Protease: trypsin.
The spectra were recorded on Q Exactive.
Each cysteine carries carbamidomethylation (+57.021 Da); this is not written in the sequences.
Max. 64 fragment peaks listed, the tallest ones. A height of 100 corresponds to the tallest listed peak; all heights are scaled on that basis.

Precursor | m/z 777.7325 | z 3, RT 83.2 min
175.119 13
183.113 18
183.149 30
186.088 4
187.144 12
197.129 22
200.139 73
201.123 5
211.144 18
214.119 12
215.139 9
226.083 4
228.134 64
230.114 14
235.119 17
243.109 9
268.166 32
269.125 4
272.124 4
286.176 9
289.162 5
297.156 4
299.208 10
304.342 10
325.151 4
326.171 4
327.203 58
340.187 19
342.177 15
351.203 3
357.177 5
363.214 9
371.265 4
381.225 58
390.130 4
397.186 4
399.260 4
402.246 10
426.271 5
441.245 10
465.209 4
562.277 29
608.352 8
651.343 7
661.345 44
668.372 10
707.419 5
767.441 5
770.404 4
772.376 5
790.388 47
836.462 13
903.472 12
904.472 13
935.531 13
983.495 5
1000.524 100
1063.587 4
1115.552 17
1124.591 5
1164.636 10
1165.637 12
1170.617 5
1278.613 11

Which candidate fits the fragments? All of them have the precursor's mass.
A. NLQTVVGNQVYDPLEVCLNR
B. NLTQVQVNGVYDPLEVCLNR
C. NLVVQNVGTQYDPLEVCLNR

C - NLVVQNVGTQYDPLEVCLNR. For the b and y ions, the match counts are 11 for A, 11 for B and 15 for C.

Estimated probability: 99%
Marked peaks: 175.119 is y1, 289.162 is y2, 402.246 is y3, 562.277 is y4, 661.345 is y5, 790.388 is y6, 903.472 is y7, 1000.524 is y8, 1115.552 is y9, 1278.613 is y10, 228.134 is b2, 327.203 is b3, 426.271 is b4, 668.372 is b6, 767.441 is b7, 772.376 is y6-H2O, 983.495 is y8-NH3, 651.343 is b6-NH3, 200.139 is a2, 299.208 is a3, 183.149 is internal PL-CO, 211.144 is internal PL, 214.119 is internal NV, 230.114 is internal TQ, 243.109 is internal QN, 326.171 is internal DPL, 340.187 is internal PLE, 342.177 is internal VQN, 441.245 is internal VVQN, 904.472 is y7 iso1